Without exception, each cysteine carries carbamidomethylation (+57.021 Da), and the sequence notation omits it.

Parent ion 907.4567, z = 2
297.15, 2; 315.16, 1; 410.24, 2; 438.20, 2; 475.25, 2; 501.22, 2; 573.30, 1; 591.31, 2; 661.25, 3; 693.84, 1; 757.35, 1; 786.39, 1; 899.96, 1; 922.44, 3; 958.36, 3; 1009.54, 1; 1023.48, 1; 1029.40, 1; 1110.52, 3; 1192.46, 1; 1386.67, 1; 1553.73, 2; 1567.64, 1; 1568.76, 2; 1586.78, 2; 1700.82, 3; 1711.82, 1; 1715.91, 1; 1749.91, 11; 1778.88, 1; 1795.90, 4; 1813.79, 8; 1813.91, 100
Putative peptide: INSIYLSTHSFLGSM(ox)K (firm)
Mods: oxidation on M15
Chemical formula: C81H128N20O25S
Theoretical neutral mass: 1812.9080 Da
Mass error: -5.1 ppm
Matched intensity: 73%
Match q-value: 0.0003
Protein's organism: Mus musculus
Neutral mass: 1812.899 Da
Order taken from the database: H9-L12, G13-K16
Marked peaks:
m/z 297.15: b3-H2O
m/z 315.16: b3
m/z 410.24: b4-H2O
m/z 438.20: y4
m/z 573.30: b5-H2O
m/z 591.31: b5
m/z 693.84: y12++
m/z 922.44: y8
m/z 1023.48: y9
m/z 1110.52: y10
m/z 1386.67: y12
m/z 1568.76: y14-H2O
m/z 1586.78: y14
m/z 1700.82: y15
m/z 1813.91: precursor

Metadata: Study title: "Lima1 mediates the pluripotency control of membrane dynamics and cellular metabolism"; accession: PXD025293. The sample comes from Mus musculus. The study examines the role of Lima1 in mouse embryos and pluripotent stem cells, including its control by the naive pluripotency circuit and its function in membrane blebbing and mitochondrial energetics. This proteomics dataset identifies potential Lima1 interactors by proximity-dependent biotinylation followed by enrichment of biotinylated peptides. Experimental condition: treatment: proximity-dependent biotinylation of Lima1 interactors; extract: anti-biotin antibody enrichment of biotinylated peptides. Proteolysis: trypsin. Tandem mass spectra were obtained on timsTOF Pro. Processing: isotope clusters collapsed and converted to charge 1; other peaks left as measured.